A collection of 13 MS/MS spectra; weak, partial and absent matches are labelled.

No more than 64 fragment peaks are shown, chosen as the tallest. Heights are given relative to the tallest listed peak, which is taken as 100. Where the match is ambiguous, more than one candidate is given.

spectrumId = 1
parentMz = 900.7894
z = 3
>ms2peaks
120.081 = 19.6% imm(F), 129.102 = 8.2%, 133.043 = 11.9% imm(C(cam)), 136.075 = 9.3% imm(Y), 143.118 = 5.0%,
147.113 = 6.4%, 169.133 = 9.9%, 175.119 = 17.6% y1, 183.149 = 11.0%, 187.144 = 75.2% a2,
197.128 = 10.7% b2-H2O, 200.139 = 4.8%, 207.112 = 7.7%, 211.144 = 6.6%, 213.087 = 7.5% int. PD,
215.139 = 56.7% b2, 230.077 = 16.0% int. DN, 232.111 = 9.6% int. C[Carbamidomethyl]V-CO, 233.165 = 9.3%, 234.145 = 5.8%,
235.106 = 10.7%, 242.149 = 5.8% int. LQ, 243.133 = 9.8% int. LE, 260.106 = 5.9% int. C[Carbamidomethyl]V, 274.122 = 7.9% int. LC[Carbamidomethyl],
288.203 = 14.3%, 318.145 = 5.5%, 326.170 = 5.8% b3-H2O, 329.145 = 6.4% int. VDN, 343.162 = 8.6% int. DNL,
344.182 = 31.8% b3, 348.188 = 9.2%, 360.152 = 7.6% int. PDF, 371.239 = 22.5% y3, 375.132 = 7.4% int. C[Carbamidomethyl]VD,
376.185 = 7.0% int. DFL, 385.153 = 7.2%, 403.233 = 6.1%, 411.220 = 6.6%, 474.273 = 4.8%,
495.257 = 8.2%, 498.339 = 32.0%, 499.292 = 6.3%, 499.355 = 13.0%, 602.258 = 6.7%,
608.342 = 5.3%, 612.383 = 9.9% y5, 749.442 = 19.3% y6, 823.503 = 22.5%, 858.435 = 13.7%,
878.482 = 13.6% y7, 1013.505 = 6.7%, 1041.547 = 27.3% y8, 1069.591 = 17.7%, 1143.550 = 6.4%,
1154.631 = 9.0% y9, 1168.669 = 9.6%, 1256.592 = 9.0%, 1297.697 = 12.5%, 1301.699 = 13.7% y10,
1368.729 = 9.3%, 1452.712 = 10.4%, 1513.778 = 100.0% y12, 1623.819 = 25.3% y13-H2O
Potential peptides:
1. TLELC[Carbamidomethyl]VDNLQPDFLYEHIQPVR isolated at M+1, probability 99%
Modified residues: carbamidomethylation on C5
Intensity explained: 64%
Cleavages seen: 11 of 21

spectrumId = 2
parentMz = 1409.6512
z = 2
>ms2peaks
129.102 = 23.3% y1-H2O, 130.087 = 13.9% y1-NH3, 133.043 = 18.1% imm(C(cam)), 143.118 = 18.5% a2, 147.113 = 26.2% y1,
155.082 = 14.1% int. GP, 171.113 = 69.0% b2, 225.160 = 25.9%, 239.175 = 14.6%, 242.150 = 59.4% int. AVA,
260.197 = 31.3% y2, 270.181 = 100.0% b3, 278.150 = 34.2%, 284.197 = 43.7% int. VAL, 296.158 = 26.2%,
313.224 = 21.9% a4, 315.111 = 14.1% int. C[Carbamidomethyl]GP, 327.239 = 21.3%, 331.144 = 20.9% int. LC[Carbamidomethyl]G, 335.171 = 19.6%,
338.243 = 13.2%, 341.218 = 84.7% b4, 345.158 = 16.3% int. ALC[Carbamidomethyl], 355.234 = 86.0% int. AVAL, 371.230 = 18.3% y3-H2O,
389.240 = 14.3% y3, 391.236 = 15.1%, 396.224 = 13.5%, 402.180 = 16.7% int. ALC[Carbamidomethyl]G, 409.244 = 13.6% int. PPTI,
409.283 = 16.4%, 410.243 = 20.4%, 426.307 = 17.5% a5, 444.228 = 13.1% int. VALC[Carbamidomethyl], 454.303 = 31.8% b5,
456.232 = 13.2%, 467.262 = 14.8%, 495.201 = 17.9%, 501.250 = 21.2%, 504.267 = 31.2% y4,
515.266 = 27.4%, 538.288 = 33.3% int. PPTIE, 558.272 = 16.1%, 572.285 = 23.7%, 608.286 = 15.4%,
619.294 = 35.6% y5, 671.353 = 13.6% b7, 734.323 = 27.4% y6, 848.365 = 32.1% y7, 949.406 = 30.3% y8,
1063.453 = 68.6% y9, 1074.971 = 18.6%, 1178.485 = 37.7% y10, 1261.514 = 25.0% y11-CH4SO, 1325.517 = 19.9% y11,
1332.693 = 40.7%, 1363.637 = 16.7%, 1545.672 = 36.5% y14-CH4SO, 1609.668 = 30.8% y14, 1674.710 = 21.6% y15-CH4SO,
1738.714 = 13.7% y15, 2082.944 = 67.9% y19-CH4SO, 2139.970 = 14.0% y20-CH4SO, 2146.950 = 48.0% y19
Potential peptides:
1. VAVALC[Carbamidomethyl]GPPTIEGNLM[Oxidation]DNTNDDDELK isolated at M+1, probability 99%
Modified residues: carbamidomethylation on C6 and oxidation on M16
Intensity explained: 76%
Cleavages seen: 18 of 25

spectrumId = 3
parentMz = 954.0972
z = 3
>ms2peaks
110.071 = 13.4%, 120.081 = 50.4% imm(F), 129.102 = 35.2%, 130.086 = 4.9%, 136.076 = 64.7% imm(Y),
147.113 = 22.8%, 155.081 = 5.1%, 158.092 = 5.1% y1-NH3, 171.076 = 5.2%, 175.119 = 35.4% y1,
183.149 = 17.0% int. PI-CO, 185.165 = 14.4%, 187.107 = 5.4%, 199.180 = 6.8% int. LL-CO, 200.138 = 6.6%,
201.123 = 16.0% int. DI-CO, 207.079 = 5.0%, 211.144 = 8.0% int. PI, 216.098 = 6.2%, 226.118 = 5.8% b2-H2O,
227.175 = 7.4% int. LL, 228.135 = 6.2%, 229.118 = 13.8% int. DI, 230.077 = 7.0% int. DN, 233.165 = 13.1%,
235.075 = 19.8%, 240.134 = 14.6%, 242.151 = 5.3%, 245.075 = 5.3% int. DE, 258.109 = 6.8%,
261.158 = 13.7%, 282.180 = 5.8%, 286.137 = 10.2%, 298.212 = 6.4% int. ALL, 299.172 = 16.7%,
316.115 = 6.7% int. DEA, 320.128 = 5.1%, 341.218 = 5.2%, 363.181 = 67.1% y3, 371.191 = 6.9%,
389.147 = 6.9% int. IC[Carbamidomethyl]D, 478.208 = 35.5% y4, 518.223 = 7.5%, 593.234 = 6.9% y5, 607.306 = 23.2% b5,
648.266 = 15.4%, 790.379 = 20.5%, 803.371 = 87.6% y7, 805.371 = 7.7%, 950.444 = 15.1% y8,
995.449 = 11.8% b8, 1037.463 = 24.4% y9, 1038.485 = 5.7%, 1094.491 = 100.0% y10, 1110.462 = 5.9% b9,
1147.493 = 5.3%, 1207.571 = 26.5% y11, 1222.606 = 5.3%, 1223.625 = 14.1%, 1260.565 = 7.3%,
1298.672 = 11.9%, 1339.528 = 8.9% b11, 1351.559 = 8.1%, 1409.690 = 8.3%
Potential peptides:
1. KN[Deamidated]SYIC[Carbamidomethyl]DIDNDEALLGSFPIDDGMR isolated at M+1, probability 90%
Modified residues: deamidation on N2 and carbamidomethylation on C6
Intensity explained: 65%
Cleavages seen: 13 of 24

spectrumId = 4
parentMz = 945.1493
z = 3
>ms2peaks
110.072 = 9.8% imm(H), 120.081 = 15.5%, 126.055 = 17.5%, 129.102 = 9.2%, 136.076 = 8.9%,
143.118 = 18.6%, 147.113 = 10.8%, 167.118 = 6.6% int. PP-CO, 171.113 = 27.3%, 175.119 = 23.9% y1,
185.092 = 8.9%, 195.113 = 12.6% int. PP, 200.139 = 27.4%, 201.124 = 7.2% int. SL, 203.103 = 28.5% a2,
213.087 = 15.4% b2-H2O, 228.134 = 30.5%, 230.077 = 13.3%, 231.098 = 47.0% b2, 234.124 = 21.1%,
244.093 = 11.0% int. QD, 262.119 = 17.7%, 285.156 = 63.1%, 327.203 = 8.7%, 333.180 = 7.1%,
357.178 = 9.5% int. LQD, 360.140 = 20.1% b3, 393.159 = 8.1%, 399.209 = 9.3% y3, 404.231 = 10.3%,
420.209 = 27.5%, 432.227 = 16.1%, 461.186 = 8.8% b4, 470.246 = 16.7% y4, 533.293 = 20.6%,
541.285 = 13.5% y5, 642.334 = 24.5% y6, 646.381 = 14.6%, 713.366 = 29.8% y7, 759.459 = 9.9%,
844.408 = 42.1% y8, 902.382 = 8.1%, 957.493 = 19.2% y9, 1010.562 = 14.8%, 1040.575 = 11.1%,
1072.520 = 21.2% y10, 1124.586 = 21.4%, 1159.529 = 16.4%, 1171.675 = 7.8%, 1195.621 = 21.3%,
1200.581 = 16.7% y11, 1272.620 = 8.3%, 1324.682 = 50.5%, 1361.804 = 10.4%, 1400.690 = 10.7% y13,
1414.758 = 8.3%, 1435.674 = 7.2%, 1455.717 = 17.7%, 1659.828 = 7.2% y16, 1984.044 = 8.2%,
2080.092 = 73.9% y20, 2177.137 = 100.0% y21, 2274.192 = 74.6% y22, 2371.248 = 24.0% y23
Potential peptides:
1. TEETPPPPPLLTSASLQDIMATAASHR isolated at M+2, probability 99%
Modified residues: none
Intensity explained: 52%
Cleavages seen: 18 of 26

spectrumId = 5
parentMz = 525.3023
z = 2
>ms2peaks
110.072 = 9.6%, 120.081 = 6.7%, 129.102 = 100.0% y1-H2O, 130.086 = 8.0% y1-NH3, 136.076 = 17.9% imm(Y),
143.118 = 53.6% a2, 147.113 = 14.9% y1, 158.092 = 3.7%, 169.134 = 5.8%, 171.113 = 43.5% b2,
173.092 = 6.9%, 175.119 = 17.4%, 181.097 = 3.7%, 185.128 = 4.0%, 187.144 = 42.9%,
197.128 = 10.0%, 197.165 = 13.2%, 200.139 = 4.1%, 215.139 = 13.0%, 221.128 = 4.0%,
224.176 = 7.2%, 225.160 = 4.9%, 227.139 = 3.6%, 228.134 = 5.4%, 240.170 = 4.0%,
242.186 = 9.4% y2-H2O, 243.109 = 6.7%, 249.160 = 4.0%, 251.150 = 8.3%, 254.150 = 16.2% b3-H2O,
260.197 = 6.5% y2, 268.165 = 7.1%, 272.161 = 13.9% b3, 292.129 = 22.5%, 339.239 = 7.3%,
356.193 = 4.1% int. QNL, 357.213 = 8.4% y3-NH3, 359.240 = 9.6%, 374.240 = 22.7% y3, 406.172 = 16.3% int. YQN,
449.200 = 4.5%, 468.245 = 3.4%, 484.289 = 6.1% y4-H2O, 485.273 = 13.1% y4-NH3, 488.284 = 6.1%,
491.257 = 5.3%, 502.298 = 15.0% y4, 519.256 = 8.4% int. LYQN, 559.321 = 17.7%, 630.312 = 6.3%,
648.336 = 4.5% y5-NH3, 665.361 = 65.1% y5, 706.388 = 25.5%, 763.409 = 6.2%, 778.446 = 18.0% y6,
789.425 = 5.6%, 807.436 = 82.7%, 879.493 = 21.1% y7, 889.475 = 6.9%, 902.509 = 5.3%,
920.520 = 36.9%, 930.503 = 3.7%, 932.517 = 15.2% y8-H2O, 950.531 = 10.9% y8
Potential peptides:
1. VATLYQNLK, probability 99%
Modified residues: none
Intensity explained: 53%
Cleavages seen: 8 of 8
Specificity: one end was not made by the enzyme

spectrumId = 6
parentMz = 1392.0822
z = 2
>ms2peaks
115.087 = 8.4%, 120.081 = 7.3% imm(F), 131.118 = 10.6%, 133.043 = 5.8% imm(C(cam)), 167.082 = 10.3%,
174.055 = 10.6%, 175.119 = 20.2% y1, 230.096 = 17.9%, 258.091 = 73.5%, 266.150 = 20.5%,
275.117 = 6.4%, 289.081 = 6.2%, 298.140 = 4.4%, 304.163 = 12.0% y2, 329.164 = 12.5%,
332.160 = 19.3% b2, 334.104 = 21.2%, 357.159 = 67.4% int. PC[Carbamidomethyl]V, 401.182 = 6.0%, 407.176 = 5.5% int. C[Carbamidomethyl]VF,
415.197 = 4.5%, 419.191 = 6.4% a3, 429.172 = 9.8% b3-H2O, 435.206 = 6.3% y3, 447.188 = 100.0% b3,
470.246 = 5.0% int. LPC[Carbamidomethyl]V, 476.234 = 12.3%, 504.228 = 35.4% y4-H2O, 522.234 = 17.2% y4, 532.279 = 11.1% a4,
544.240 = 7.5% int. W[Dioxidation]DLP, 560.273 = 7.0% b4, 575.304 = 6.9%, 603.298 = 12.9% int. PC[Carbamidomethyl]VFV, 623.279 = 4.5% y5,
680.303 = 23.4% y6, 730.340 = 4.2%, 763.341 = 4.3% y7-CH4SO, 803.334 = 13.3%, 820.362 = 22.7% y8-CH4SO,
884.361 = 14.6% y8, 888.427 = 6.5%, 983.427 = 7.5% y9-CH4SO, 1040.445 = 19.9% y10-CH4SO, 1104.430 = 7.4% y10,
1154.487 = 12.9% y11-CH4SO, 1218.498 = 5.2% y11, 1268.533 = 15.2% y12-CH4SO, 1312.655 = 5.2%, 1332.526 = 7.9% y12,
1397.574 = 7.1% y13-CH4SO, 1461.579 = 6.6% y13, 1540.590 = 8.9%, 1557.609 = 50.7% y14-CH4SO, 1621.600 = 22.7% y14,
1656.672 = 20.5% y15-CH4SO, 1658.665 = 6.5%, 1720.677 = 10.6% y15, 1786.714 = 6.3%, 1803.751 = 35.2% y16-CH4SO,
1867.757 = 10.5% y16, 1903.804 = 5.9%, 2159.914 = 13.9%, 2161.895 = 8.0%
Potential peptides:
1. LW[Dioxidation]DLPC[Carbamidomethyl]VFVC[Carbamidomethyl]ENNGYGM[Oxidation]GTSMER, probability 90%
Modified residues: dioxidation on W2, carbamidomethylation on C6, carbamidomethylation on C10 and oxidation on M17
Intensity explained: 68%
Cleavages seen: 17 of 22

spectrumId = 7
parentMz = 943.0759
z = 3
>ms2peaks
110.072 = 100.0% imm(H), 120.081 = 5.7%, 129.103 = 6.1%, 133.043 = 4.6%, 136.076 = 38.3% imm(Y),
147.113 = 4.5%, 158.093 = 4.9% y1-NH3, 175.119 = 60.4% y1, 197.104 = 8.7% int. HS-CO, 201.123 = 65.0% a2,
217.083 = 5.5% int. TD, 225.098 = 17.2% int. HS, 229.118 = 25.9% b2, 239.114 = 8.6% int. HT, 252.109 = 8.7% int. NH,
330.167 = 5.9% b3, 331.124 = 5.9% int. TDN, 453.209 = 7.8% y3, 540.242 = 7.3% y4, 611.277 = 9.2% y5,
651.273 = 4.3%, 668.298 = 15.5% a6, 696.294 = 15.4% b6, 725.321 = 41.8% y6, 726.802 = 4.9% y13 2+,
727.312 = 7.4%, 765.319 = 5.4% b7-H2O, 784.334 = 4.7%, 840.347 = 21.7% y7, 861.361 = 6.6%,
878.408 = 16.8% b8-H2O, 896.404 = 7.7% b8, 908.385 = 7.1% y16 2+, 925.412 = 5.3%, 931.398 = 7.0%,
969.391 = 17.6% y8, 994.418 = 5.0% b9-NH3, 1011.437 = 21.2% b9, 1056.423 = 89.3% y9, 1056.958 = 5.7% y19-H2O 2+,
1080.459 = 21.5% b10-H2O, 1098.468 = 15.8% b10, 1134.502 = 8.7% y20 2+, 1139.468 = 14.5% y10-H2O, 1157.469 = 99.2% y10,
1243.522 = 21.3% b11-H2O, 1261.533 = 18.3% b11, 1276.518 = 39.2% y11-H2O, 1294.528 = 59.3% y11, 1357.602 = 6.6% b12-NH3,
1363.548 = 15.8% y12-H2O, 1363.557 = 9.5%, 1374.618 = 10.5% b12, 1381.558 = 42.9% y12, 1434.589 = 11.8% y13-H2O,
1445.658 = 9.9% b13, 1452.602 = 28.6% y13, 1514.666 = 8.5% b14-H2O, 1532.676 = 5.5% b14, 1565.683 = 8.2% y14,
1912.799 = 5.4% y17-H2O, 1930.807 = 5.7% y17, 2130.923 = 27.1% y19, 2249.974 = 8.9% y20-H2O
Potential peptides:
1. DITDNHSLDSYLASHTSEDNASYDR isolated at M+1, probability 99%
Modified residues: none
Intensity explained: 95%
Cleavages seen: 20 of 24

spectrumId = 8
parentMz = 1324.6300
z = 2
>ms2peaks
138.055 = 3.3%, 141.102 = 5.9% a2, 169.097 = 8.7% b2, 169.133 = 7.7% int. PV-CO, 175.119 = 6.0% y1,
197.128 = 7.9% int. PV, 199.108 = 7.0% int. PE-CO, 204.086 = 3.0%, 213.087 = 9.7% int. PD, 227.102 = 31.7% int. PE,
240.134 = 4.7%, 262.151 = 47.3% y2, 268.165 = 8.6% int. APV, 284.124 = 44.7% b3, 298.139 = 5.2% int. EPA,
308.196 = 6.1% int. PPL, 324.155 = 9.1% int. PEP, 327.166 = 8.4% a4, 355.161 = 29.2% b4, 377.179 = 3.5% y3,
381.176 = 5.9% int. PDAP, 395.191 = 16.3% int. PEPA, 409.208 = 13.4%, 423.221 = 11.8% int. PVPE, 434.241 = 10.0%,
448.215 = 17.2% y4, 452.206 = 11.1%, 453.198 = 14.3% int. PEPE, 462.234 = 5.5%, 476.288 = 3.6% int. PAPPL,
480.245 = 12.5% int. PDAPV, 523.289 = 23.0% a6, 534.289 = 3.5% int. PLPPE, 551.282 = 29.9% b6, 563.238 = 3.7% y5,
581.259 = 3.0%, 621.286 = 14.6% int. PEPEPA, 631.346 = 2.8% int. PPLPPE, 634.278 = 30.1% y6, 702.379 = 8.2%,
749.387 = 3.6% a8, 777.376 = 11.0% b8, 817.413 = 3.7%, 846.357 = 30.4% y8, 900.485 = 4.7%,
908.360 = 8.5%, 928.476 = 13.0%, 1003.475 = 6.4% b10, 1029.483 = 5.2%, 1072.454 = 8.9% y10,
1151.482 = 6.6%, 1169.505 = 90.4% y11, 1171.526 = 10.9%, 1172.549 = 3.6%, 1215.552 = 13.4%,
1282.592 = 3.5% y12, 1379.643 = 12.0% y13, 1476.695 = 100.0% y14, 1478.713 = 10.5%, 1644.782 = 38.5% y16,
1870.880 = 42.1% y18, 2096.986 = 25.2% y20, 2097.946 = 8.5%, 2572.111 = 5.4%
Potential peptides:
1. APDAPVPEPEPAPPLPPEPDADADSR isolated at M+1, probability 99%
Modified residues: none
Intensity explained: 84%
Cleavages seen: 18 of 25

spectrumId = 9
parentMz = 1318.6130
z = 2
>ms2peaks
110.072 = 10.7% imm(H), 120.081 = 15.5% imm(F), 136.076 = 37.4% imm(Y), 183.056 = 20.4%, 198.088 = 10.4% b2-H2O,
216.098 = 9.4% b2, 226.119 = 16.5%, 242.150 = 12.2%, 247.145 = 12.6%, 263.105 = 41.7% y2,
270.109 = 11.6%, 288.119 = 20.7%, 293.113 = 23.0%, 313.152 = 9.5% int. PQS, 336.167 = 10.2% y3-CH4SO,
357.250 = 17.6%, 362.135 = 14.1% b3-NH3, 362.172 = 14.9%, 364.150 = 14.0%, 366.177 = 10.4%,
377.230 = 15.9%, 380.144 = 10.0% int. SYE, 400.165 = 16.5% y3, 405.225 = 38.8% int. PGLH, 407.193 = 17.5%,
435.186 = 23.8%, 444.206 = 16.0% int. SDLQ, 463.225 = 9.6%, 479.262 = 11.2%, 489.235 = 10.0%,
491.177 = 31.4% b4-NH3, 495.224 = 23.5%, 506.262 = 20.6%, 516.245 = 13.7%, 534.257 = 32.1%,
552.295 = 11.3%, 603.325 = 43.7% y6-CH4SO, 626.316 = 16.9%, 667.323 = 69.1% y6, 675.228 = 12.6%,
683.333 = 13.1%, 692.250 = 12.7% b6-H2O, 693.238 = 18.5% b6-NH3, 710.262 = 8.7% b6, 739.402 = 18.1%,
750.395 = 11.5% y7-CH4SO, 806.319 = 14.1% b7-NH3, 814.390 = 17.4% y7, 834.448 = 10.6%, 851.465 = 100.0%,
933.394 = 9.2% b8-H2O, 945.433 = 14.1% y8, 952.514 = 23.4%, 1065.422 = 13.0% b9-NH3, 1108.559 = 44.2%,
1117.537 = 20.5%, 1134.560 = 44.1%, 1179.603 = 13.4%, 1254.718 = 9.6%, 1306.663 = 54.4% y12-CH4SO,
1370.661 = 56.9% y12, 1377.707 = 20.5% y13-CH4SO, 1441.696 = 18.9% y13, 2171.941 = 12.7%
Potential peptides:
1. QSYESDLQMLAPQSIMFPGLHPM[Oxidation], probability 65%
2. QSYESDLQMLAPQSIMFPGLHP[Oxidation]M, probability 25%
Localization is not certain.

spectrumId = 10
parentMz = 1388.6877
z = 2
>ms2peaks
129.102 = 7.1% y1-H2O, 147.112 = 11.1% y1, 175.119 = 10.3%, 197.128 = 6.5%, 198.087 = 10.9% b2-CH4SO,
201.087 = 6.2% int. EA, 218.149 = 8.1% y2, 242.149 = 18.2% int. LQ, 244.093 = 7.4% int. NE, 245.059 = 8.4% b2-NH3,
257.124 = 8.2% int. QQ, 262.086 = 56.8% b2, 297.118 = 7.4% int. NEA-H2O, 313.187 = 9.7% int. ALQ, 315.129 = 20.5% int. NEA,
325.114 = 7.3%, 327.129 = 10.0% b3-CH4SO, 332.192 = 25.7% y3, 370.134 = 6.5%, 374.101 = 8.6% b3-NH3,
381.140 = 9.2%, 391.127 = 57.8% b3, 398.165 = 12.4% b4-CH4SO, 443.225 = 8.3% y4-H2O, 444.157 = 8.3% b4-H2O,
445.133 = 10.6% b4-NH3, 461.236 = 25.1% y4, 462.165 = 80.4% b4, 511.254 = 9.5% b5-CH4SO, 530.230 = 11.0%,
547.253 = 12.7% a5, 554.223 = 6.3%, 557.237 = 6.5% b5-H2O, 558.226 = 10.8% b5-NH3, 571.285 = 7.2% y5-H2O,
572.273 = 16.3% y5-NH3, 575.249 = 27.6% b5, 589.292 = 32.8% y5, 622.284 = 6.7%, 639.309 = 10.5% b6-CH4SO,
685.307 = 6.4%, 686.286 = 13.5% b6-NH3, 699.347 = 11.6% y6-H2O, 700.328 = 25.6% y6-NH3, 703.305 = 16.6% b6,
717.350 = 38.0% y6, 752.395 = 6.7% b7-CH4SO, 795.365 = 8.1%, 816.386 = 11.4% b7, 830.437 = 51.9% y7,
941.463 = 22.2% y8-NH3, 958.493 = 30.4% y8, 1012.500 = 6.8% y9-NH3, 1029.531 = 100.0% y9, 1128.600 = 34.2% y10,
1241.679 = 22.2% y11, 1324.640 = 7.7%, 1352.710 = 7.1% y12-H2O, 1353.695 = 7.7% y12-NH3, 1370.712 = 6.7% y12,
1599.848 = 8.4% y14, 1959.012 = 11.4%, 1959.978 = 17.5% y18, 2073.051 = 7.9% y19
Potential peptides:
1. M[Oxidation]NEALQLGSSETQQ[Deamidated]LVAQLQQENAK isolated at M+1, probability 70%
2. M[Oxidation]NEALQLGSSETQQLVAQLQQENAK isolated at M+2, probability 15%
3. M[Oxidation]NEALQLGSSETQ[Deamidated]QLVAQLQQENAK isolated at M+1, probability 5%
Deamidation and a 13C precursor both add about 1 Da.

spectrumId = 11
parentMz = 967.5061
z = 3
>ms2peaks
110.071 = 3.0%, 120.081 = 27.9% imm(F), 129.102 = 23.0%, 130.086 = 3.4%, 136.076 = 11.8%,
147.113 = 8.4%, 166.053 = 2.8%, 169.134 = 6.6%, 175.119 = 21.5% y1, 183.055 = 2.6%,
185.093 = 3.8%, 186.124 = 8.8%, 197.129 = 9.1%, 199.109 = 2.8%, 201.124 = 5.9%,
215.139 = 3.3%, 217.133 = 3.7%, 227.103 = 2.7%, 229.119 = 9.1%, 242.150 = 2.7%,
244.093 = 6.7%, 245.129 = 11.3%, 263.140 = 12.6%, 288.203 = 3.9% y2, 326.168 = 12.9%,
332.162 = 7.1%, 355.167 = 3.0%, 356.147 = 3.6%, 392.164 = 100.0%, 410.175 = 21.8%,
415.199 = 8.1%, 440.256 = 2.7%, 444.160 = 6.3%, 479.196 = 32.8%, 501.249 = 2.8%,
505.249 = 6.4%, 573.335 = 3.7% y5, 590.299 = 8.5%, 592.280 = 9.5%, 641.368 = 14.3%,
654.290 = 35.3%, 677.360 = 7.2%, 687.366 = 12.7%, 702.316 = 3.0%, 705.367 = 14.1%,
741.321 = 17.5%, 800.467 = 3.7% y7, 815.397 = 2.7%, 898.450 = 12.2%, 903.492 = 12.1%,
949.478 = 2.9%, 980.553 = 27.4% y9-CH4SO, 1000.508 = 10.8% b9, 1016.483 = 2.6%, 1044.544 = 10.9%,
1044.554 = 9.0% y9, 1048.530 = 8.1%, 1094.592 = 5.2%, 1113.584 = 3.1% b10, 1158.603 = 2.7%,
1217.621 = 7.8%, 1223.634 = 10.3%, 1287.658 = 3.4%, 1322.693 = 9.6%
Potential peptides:
1. LGKPEEFAQLVTSIVEN[Deamidated]PM[Oxidation]LNGEVIR, probability 45%
2. LGKPEEFAQLVTSIVENPM[Oxidation]LNGEVIR isolated at M+1, probability 20%
3. LGKPEEFAQ[Deamidated]LVTSIVENPM[Oxidation]LNGEVIR, probability 10%
4. anything else, probability 25%
Deamidation and a 13C precursor both add about 1 Da.

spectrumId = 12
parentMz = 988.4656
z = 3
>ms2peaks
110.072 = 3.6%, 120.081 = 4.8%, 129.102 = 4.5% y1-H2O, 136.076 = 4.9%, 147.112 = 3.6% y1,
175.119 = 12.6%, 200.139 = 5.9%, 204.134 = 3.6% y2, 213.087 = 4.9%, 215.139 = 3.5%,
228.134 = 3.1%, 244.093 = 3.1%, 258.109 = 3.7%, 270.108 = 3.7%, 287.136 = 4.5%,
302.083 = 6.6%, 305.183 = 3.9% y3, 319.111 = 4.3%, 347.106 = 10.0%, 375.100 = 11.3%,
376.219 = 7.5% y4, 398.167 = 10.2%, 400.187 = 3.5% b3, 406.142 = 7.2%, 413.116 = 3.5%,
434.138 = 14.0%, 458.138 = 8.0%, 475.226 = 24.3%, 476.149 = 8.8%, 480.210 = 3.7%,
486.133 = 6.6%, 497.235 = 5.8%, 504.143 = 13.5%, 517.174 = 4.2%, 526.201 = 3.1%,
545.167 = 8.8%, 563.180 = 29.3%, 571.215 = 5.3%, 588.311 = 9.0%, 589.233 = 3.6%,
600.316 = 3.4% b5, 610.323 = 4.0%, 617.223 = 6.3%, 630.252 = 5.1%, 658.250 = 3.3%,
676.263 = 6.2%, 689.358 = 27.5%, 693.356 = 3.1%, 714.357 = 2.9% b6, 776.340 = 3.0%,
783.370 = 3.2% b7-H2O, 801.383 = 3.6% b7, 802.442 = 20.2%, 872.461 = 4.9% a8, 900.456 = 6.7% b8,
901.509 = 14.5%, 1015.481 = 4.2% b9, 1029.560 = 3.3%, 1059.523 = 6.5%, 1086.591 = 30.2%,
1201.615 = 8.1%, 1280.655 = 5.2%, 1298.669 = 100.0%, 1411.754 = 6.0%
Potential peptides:
1. RQDTVNSVN[Deamidated]GAQEVADNGMEVEAAVATGK isolated at M+2, probability 85%
2. anything else, probability 15%
Modified residues: deamidation on N9
Intensity explained: 10%
Cleavages seen: 10 of 28

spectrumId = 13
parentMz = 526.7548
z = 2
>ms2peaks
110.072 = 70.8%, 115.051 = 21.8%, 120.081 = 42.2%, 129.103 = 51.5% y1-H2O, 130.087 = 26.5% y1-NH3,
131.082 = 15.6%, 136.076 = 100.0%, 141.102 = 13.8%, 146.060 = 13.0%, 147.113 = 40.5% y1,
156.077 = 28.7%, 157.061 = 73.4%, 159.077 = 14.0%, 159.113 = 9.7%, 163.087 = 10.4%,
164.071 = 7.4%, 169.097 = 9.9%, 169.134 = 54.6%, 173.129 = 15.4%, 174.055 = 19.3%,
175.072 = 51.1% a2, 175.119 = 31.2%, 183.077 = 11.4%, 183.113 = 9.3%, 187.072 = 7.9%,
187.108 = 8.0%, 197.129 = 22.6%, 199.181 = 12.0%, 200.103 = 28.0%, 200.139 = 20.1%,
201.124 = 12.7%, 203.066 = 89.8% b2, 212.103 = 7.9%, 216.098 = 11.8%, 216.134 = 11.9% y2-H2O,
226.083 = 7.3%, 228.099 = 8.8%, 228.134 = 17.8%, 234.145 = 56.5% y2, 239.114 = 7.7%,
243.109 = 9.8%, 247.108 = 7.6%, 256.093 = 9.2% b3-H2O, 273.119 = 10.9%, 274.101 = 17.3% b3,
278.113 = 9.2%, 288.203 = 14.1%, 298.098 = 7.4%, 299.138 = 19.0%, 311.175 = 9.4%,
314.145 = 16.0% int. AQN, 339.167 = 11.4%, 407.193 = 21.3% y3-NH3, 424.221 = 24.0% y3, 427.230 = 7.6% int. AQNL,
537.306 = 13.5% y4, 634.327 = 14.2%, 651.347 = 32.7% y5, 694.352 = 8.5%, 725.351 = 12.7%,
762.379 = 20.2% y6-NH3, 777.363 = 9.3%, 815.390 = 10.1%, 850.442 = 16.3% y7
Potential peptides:
1. SDAQNLW[Trp->Kynurenin]SK, probability 90%
Modified residues: oxidation to kynurenine on W7
Intensity explained: 36%
Cleavages seen: 7 of 8

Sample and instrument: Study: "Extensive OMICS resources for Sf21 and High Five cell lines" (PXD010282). The study's record names Spodoptera frugiperda and Trichoplusia ni. enzyme=trypsin. Multiply charged fragments may be listed at their singly charged m/z, since the data were charge-deconvoluted.